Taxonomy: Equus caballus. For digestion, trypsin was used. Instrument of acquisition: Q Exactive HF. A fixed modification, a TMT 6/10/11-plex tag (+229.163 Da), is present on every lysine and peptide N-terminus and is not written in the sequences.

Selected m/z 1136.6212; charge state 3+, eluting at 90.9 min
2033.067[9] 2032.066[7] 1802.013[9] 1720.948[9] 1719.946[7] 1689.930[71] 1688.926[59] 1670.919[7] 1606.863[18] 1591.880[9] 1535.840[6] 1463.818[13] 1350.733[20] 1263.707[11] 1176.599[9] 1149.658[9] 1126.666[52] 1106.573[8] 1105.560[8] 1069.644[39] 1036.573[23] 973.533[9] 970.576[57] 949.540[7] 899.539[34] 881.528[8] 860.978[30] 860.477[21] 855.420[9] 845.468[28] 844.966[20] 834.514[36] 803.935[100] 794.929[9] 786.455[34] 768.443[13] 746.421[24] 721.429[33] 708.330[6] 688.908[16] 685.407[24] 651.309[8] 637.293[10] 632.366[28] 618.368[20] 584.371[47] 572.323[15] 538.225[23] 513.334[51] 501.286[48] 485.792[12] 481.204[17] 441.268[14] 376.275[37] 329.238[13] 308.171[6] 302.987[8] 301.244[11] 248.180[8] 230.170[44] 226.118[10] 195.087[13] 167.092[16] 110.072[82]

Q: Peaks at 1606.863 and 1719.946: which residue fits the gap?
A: gap=113.083; residue=leucine or isoleucine (L/I); residue mass=113.084

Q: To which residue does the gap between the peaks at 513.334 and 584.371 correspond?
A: Taking the difference yields 71.037, in agreement with alanine (A), residue mass 71.037.

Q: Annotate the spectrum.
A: 376.275 y1 +K, 513.334 y2 +H, 584.371 y3 +A, 721.429 y4 +H, 834.514 y5 +L, 949.540 y6 +D, 1036.573 y7 +S, 1149.658 y8 +L, 1350.733 y10 +SN, 1463.818 y11 +L, 1591.880 y13 +GA, 1688.926 y14 +P, 844.966 y14(2+), 1802.013 y15 +L, 2032.066 y17 +DD, 329.238 b1 +V, 501.286 b3 +GD, 572.323 b4 +A, 685.407 b5 +L, 786.455 b6 +T, 899.539 b7 +L, 970.576 b8 +A, 1069.644 b9 +V, 1126.666 b10 +G, 632.366 b11(2+) +H, 688.908 b12(2+) +L, 746.421 b13(2+) +D, 1606.863 b14 +D, 803.935 b14(2+), 1719.946 b15 +L, 860.477 b15(2+), 1670.919 y14-H2O, 768.443 b6-H2O, 881.528 b7-H2O, 794.929 b14-H2O(2+), 301.244 a1, 167.092 internal GH-CO, 195.087 internal GH, 226.118 internal PGA, 308.171 internal GHL, 481.204 internal HLDD, 110.072 imm. H, 230.170 whole tag, 845.468 y14(2+) iso1, 860.978 b15(2+) iso1, 1689.930 y14 iso1, 1720.948 b15 iso1, 2033.067 y17 iso1

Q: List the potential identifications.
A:
  VGDALTLAVGHLDDLPGALSNLSDLHAHK (confidence 99%)

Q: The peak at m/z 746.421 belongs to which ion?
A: m/z 746.421 = b13(2+); the first 13 residues (VGDALTLAVGHLD), charge 2+.